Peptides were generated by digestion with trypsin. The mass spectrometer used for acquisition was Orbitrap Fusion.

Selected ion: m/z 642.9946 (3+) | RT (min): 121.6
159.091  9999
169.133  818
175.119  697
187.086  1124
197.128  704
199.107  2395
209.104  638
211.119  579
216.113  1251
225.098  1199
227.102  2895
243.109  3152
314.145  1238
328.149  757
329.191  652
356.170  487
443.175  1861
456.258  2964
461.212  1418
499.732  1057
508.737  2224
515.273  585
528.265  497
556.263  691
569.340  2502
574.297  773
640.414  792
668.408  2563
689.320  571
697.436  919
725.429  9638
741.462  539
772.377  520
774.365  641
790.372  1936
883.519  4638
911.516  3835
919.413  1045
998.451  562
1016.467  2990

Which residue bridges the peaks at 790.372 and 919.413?
A difference of 129.041 is observed; it matches glutamate (E), residue mass 129.043.

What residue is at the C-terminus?
The residue is serine (S).

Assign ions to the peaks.
159.09  Imm-W
199.11  PE-CO internal
209.10  AH internal
211.12  b2-NH3
225.10  y2-H2O
227.10  PE internal
243.11  y2
314.15  y3
328.15  PET internal
356.17  FAH internal
443.18  PETD internal
456.26  b4
461.21  y4
499.73  y9-H2O++
508.74  y9++
556.26  PETDI internal
569.34  b5
574.30  y5
640.41  a6
668.41  b6
689.32  y6
697.44  a7
725.43  b7
790.37  y7
883.52  a8
911.52  b8
919.41  y8
998.45  y9-H2O
1016.47  y9

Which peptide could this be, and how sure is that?
1. ARLDLVGWPETDIFAHS, 0.99

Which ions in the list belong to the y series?
y2, y3, y4, y5, y6, y7, y8 and y9.

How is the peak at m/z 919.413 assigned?
That peak, m/z 919.413, is y8: the last 8 residues (ETDIFAHS), charge 1+.